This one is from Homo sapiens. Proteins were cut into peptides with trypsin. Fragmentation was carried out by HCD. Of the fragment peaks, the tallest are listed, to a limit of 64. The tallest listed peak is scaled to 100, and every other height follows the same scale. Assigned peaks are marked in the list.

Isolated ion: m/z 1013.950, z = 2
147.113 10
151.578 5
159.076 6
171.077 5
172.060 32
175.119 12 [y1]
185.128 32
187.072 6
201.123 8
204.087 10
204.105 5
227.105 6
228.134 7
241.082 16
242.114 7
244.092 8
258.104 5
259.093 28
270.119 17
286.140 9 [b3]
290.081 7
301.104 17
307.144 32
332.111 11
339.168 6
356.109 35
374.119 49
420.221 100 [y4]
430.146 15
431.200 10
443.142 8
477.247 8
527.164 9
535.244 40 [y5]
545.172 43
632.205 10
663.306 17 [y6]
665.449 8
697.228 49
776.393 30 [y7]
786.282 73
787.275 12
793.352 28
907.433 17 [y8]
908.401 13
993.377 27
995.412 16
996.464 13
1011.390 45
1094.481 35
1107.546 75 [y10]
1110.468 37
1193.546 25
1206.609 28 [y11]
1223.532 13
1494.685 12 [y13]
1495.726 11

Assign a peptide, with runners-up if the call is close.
{"VGEC[Carbamidomethyl]SC[Carbamidomethyl]QVSLMLQN[Deamidated]SSAR": "98%"}